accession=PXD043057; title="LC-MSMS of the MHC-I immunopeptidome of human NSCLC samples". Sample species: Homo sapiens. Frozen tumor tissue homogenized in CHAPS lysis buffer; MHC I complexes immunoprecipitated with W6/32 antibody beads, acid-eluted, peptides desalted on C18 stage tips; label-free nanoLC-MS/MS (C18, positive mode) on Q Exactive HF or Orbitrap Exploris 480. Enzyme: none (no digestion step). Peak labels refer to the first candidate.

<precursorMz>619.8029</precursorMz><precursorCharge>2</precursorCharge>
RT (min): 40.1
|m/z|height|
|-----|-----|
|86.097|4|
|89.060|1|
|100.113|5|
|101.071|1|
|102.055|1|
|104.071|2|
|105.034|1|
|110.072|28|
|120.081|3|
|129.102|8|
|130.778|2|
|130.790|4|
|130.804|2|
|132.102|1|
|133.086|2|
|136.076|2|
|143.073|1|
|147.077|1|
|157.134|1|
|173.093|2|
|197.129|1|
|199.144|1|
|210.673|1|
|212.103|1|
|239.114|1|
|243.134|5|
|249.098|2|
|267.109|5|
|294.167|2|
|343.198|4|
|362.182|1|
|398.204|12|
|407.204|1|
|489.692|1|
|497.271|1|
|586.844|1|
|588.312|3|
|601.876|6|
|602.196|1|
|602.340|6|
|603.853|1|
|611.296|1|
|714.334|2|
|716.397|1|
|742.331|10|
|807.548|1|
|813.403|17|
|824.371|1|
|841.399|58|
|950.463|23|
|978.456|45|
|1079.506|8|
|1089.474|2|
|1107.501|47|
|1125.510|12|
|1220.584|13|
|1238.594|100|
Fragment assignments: {"Imm-L/I": 86.10, "Imm-E": 102.06, "Imm-H": 110.07, "y1": 132.10, "int HE-CO": 239.11, "y2-H2O": 243.13, "int HE-H2O": 249.10, "int HE": 267.11, "b2": 294.17, "y3": 398.20, "y4": 497.27, "b5": 611.30, "a6": 714.33, "b6": 742.33, "a7": 813.40, "b7-NH3": 824.37, "b7": 841.40, "a8": 950.46, "b8": 978.46, "a9": 1079.51, "b9": 1107.50, "parent": 1238.59}
Top hit: HRETSMVHEL (99%)
Modifications: none | Calculated mass: 1237.5874 Da | Mass error: +3.1 ppm | Bond coverage: 6 of 9 | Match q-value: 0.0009 | Protein match: Protein transport protein Sec61 subunit alpha isoform 1 (SEC61A1, P61619) | Organism: Homo sapiens | Observed mass: 1237.591 Da | Order taken from the database: H1-R2, E3-S5